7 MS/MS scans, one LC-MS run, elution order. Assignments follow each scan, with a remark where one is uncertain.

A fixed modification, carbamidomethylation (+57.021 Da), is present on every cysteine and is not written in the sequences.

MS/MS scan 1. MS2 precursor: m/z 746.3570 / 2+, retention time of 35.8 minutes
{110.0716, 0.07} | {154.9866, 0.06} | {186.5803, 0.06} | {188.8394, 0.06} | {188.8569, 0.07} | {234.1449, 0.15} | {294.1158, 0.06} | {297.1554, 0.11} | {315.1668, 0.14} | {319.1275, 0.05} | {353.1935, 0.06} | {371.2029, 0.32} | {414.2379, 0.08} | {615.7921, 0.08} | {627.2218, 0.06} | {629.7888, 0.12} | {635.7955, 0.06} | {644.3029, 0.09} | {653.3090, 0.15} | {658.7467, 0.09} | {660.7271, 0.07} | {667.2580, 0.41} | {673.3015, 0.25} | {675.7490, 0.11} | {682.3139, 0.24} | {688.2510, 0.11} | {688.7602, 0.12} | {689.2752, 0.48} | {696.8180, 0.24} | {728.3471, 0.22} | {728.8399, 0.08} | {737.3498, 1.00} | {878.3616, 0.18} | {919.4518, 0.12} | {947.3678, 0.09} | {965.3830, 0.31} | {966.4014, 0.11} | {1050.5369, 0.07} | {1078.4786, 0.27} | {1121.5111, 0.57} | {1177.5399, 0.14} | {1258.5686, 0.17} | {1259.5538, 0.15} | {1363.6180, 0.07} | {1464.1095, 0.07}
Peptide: VSQVLSGPESDHSK and a sodium ion in place of a proton (+21.982 Da), position not fixed by the fragments
Certainty: very likely, 90%
Other candidates: -
Fragment matches:
110.0716  imm. H
234.1449  y2
297.1554  b3-H2O
315.1668  b3
353.1935  y3-H2O
371.2029  y3
414.2379  b4
629.7888  b12 2+
644.3029  y12-H2O 2+
653.3090  y12 2+
673.3015  b13 2+
696.8180  y13 2+
737.3498  parent-H2O 2+
878.3616  y8
919.4518  b9
1078.4786  y10
1121.5111  b11
1177.5399  y11
1258.5686  b12

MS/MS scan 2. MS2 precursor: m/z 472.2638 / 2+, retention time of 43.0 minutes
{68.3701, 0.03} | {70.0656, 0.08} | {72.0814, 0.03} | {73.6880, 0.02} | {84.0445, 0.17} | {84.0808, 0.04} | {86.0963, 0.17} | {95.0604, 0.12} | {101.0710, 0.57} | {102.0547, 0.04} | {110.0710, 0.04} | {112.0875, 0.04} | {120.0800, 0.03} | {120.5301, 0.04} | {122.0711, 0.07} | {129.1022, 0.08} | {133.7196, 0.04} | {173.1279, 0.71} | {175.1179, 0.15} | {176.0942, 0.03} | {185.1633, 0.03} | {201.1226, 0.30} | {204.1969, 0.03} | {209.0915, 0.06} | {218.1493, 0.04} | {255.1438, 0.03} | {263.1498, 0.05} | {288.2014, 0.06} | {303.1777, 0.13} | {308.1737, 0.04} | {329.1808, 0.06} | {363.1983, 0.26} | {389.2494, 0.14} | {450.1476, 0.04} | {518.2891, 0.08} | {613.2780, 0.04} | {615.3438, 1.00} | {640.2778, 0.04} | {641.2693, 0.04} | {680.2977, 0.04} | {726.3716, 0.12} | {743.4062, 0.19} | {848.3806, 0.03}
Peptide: SLQPETLR
Certainty: near certain, 99%
Other candidates: -
Calculated monoisotopic mass: 942.5134 Da
Order not fixed by the main ion series: S1-L2
Fragment matches:
70.0656  imm. P
84.0445  imm. E-H2O
86.0963  imm. L/I
101.0710  imm. Q
102.0547  imm. E
112.0875  imm. R-NH3
173.1279  a2
175.1179  y1
201.1226  b2
288.2014  y2
308.1737  y5 2+
329.1808  b3
363.1983  y6-H2O 2+
389.2494  y3
518.2891  y4
615.3438  y5
726.3716  y6-NH3
743.4062  y6

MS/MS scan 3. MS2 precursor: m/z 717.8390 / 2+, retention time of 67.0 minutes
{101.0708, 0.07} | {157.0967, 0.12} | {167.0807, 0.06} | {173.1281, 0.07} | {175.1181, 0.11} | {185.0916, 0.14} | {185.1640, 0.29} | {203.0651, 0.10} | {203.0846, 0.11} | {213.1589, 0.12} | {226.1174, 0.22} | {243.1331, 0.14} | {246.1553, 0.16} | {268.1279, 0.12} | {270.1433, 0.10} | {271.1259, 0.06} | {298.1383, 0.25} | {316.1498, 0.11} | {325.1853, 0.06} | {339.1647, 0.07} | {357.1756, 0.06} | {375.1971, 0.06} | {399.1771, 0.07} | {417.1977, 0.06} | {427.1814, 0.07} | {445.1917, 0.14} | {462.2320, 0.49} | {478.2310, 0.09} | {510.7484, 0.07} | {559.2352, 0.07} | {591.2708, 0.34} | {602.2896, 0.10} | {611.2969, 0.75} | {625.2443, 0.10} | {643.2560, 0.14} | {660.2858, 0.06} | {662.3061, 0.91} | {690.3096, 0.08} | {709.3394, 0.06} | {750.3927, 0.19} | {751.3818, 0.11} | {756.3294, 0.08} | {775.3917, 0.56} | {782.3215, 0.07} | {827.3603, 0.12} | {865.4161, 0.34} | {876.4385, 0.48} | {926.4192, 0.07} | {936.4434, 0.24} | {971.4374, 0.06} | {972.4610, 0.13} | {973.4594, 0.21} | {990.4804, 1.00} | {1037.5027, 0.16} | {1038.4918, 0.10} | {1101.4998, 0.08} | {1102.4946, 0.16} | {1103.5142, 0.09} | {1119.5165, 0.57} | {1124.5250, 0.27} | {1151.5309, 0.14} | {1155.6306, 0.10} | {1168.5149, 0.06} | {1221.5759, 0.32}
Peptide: N(deam)SLENTLAESEAR
Certainty: near certain, 98%
Other candidates: -
Calculated monoisotopic mass: 1433.6634 Da
Order not fixed by the main ion series: N1-S2
Fragment matches:
175.1181  y1
203.0651  b2
243.1331  internal LE
246.1553  y2
298.1383  b3-H2O
316.1498  b3
339.1647  internal LEN-H2O
357.1756  internal LEN
375.1971  y3
417.1977  a4
427.1814  b4-H2O
445.1917  b4
462.2320  y4
559.2352  b5
591.2708  y5
643.2560  b6-NH3
660.2858  b6
662.3061  y6
775.3917  y7
876.4385  y8
972.4610  y9-H2O
990.4804  y9
1102.4946  y10-NH3
1119.5165  y10

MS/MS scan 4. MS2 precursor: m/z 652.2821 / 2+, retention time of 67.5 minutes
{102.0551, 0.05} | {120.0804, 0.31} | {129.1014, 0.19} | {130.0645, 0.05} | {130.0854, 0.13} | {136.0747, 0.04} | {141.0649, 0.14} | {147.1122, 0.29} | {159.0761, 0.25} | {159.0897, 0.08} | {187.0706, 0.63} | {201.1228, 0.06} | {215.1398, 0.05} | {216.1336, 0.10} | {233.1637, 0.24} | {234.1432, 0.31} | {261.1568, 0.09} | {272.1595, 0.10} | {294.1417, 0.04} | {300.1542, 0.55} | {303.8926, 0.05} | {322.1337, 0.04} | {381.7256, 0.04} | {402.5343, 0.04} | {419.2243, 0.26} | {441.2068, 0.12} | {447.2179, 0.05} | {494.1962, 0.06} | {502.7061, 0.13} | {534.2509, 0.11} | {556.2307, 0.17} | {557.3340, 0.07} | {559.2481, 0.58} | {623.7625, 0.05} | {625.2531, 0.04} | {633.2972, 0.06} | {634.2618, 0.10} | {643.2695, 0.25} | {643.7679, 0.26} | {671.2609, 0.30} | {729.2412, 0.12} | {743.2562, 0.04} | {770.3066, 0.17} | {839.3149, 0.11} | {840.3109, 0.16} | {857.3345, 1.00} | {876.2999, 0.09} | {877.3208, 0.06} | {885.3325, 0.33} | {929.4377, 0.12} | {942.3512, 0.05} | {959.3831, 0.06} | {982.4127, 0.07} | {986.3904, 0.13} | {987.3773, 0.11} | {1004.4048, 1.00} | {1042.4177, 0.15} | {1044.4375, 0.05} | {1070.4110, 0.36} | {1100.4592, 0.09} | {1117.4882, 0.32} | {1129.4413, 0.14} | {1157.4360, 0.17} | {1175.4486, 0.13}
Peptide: GELFWDDGQSK + a sodium ion in place of a proton (+21.982 Da) (site open)
Certainty: very likely, 90%
Other candidates: -
Fragment matches:
102.0551  imm. E
120.0804  imm. F
129.1014  y1-H2O
130.0854  y1-NH3
147.1122  y1
159.0761  a2
159.0897  imm. W
187.0706  b2
216.1336  y2-H2O
233.1637  internal LF-CO
234.1432  y2
261.1568  internal LF
272.1595  a3
300.1542  b3
419.2243  y4
447.2179  b4
494.1962  y8-NH3 2+
502.7061  y8 2+
534.2509  y5
559.2481  y9 2+
623.7625  y10 2+
633.2972  b5
643.2695  parent-H2O 2+
643.7679  parent-NH3 2+
671.2609  y6
770.3066  b6
839.3149  y7-H2O
840.3109  y7-NH3
857.3345  y7
885.3325  b7
942.3512  b8
986.3904  y8-H2O
987.3773  y8-NH3
1004.4048  y8
1042.4177  a9
1070.4110  b9
1100.4592  y9-NH3
1117.4882  y9
1157.4360  b10

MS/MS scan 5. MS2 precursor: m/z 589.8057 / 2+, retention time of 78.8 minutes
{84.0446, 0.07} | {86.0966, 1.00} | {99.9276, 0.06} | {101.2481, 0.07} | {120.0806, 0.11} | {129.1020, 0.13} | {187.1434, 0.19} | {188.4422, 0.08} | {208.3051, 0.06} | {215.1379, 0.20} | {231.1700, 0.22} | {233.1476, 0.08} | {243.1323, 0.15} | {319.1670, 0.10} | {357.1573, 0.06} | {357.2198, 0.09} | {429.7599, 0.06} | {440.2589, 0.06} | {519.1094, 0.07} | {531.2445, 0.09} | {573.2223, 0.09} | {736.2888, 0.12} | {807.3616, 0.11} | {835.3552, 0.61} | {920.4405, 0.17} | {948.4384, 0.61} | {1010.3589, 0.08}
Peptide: ADRDDYVIIV
Certainty: likely, 80%
Other candidates: something unlisted (long shot, 20%)
Fragment matches:
86.0966  imm. L/I
231.1700  y2
573.2223  b5
736.2888  b6
807.3616  a7
835.3552  b7
920.4405  a8
948.4384  b8

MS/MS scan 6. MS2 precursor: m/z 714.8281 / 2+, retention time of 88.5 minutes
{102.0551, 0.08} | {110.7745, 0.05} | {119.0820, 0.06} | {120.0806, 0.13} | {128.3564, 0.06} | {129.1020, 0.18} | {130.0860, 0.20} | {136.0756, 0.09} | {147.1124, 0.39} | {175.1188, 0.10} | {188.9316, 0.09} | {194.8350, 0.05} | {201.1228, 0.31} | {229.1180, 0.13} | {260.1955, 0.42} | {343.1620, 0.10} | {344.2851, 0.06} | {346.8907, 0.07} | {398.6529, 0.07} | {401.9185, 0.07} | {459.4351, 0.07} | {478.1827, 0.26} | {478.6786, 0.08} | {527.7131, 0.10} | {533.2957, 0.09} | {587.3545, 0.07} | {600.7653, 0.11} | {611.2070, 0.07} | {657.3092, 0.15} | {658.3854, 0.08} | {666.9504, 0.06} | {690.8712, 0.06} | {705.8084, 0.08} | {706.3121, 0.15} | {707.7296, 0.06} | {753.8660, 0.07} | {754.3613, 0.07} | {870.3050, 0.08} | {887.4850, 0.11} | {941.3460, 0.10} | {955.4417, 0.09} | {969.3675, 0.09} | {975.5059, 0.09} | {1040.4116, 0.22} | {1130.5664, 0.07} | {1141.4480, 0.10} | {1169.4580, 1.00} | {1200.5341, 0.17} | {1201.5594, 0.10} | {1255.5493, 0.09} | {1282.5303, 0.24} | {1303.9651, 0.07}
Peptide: DLNMDCVVAEIK with a sodium ion in place of a proton (+21.982 Da); the site is not settled
Certainty: very likely, 90%
Other candidates: -
Fragment matches:
102.0551  imm. E
129.1020  y1-H2O
130.0860  y1-NH3
147.1124  y1
201.1228  a2
229.1180  b2
260.1955  y2
343.1620  b3
600.7653  y10 2+
611.2070  b5
657.3092  y11 2+
705.8084  parent-H2O 2+
706.3121  parent-NH3 2+
870.3050  b7
955.4417  y8
969.3675  b8
1040.4116  b9
1169.4580  b10
1200.5341  y10
1282.5303  b11

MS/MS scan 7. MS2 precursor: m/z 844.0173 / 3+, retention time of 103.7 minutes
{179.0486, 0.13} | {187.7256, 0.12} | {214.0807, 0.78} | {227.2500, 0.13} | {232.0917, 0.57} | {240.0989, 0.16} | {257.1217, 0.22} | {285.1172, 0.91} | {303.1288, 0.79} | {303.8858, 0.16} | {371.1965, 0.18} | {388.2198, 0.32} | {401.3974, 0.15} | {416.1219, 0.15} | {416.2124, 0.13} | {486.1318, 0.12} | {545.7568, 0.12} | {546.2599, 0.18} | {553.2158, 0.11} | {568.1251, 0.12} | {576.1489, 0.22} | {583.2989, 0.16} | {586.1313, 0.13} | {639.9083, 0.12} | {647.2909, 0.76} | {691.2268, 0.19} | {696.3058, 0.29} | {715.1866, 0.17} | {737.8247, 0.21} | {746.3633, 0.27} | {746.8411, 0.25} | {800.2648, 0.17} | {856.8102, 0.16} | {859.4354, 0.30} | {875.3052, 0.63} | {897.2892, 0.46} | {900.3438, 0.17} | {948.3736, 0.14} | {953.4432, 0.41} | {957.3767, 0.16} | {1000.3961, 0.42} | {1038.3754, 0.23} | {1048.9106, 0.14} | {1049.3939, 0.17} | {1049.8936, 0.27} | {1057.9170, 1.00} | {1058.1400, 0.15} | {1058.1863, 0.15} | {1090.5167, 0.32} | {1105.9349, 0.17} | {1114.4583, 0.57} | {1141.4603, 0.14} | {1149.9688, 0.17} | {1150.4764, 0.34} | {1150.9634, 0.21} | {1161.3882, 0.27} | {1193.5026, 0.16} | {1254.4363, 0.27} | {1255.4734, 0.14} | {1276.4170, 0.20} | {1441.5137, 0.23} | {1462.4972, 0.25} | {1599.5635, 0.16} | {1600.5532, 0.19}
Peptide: SGSAIDSISLHWDTYPSHCNTC and a sodium ion in place of a proton (+21.982 Da), position not fixed by the fragments
Certainty: very likely, 90%
Other candidates: -
Fragment matches:
179.0486  y1
214.0807  b3-H2O
232.0917  b3
285.1172  b4-H2O
303.1288  b4
388.2198  a5
416.2124  b5
545.7568  b11 2+
553.2158  b6
691.2268  y5
696.3058  b13 2+
737.8247  b14-H2O 2+
746.8411  b14 2+
875.3052  y7
953.4432  b10
1038.3754  y8
1048.9106  y17-H2O 2+
1049.3939  y17-NH3 2+
1049.8936  y17-NH3 2+ 13C
1057.9170  y17 2+
1090.5167  b11
1105.9349  y18-NH3 2+
1114.4583  y18 2+
1141.4603  y19-NH3 2+
1149.9688  y19 2+
1150.4764  y19 2+ 13C
1193.5026  y20 2+
1254.4363  y10

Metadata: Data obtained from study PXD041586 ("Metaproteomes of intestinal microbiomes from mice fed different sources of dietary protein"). Conditions of this sample: strain: C57BL/6J; material: feces; treatment: 20% casein protein diet. The digest was prepared with trypsin. The measurements used Q Exactive HF as the mass spectrometer and HCD for fragmentation.